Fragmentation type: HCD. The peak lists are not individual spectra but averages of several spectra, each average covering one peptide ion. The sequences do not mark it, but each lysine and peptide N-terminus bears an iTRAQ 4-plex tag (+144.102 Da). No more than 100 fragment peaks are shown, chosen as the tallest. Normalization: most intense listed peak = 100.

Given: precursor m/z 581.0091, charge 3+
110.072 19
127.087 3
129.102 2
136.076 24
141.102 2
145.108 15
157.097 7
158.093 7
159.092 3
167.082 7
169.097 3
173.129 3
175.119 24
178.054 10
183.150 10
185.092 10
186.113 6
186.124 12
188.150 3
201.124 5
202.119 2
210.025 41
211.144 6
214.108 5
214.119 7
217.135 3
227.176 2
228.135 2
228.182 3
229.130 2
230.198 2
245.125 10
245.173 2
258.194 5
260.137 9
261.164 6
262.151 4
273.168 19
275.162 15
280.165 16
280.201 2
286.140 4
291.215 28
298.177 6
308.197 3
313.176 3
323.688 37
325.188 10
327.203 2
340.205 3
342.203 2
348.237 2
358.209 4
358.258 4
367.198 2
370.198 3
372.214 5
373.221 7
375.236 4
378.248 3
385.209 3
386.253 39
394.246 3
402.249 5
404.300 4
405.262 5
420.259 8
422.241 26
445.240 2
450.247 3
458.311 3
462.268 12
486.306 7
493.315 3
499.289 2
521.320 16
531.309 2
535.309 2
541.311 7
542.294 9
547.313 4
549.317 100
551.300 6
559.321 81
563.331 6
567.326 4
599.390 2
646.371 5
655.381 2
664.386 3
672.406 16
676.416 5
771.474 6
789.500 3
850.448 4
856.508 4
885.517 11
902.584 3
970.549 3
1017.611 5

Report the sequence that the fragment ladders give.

Precursor: m/z 581.0091; charge: 3+; neutral mass: 1740.005 Da.

With water plus a proton (19.018) as the starting point, the y ladder from the C-terminus reads:
y1 175.119: +156.101 = R
y2 262.151: +87.032 = S
y3 375.236: +113.085 = L/I
y4 462.268: +87.032 = S
y5 559.321: +97.053 = P
y6 672.406: +113.085 = L/I
y7 771.474: +99.068 = V
y8 885.517: +114.043 = N
The whole peptide (MH+) lies 855.50 above the last y ion, matching a gap of unknown composition

Here is the b series, read from the N-terminus and starting from a proton (1.007):
b1 273.168: +272.161 = Q with the terminal +144.10
b2 386.253: +113.085 = L/I
b3 549.317: +163.064 = Y
b4 646.371: +97.054 = P
b6 856.508: +210.137 = a gap consistent with L/I + P
b7 970.549: +114.041 = N

The steps fix QLYP(210.137 Da)NVLPSLSR, where a mass stands for residues that they leave open. Read L as L or I.

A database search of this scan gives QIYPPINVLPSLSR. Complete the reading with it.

210.137 = PI (calculated 210.137)
The peptide's calculated mass is 1740.006 Da.

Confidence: near certain, 99%
Peak identities: [(175.119, "y1"), (262.151, "y2"), (375.236, "y3"), (462.268, "y4"), (559.321, "y5"), (280.165, "y5^2"), (672.406, "y6"), (771.474, "y7"), (885.517, "y8"), (273.168, "b1"), (386.253, "b2"), (549.317, "b3"), (646.371, "b4"), (856.508, "b6"), (970.549, "b7"), (158.093, "y1-17"), (245.125, "y2-17"), (358.209, "y3-17"), (445.240, "y4-17"), (541.311, "y5-18"), (542.294, "y5-17"), (655.381, "y6-17"), (531.309, "b3-18"), (245.173, "a1"), (358.258, "a2"), (521.320, "a3"), (157.097, "int. PS-28"), (167.082, "int. PS-18"), (173.129, "int. SL-28"), (183.150, "int. PI-28"), (185.092, "int. PS"), (186.124, "int. NV-28"), (201.124, "int. SL"), (211.144, "int. PI"), (214.119, "int. NV"), (228.135, "int. IN"), (298.177, "int. LPS"), (308.197, "int. PPI"), (325.188, "int. PIN"), (327.203, "int. INV"), (385.209, "int. PSLS"), (422.241, "int. PPIN"), (136.076, "Imm-Y"), (145.108, "intact tag")]